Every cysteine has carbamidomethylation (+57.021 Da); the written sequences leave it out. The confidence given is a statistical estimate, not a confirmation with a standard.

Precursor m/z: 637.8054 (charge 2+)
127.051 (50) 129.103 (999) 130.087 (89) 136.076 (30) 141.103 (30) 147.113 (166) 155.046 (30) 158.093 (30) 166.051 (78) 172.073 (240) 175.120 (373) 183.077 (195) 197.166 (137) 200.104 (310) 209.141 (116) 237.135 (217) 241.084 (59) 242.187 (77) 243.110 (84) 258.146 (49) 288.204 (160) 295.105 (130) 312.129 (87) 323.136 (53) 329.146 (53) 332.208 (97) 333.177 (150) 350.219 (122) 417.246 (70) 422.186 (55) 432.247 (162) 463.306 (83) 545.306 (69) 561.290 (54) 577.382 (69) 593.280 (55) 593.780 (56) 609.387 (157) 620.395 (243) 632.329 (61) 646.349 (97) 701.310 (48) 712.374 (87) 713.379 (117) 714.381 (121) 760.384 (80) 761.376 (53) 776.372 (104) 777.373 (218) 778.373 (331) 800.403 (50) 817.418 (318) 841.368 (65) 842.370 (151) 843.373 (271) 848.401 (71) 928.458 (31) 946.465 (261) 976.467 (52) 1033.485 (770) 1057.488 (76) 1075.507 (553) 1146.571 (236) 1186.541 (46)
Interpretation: AQEEGNTQELR (confidence 99%)
Mods: none | Formula: C50H83N17O22 | Calculated monoisotopic mass: 1273.5899 Da | Intensity explained: 29% | Order taken from the database: A1-Q2, G5-N6
Assigned peaks:
y9: 1075.51
y1: 175.12
y7: 817.42
b2: 200.10
y8: 946.47
b2-NH3: 183.08
y2: 288.20
y5: 646.35
y9-H2O: 1057.49
y3: 417.25
y4: 545.31
y10-NH3++: 593.78
y10-H2O++: 593.28
b3: 329.15
y7-NH3: 800.40
y10-NH3: 1186.54
y8-H2O: 928.46
y1-NH3: 158.09

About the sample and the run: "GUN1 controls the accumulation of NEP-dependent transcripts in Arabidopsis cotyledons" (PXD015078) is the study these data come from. The sample was taken from Arabidopsis thaliana. Recorded for this sample: strain: Col-0; genotype: wild type; material: seedlings (cotyledons); treatment: none (no lincomycin); time: 6 days after sowing; extract: soluble protein fraction. The enzyme used for digestion was trypsin. The spectra were recorded on Q Exactive.